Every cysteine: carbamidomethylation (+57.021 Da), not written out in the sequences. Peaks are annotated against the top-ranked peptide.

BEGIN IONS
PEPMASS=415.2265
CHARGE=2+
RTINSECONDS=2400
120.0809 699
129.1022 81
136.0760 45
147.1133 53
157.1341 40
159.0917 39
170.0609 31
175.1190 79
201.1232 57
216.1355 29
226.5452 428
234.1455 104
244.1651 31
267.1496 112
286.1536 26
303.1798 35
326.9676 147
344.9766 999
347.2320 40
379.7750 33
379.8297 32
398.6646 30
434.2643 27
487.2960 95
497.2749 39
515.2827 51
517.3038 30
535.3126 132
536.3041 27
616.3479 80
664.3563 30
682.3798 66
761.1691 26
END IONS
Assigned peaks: 120.08 immonium F | 129.10 y_1-H2O | 147.11 y_1 | 216.14 y_2-H2O | 234.15 y_2 | 267.15 a_2 | 347.23 y_3 | 434.26 y_4 | 517.30 y_5-H2O | 535.31 y_5 | 682.38 y_6
Peptide call: FFTSLSK
Reliability: 0.99
Modified residues: none
Molecular formula: C40H60N8O11
Monoisotopic mass: 828.4382 Da
Mass error: +0.4 ppm
Share of listed intensity explained: 36%
Backbone bonds with an ion: 6 of 6
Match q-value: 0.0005
Neutral mass: 828.438 Da

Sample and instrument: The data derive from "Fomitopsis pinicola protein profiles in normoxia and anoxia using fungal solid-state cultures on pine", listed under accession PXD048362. Sample source (organism): Fomitopsis pinicola. Proteins were subjected to digestion with trypsin. The spectra were recorded on Orbitrap Exploris 480.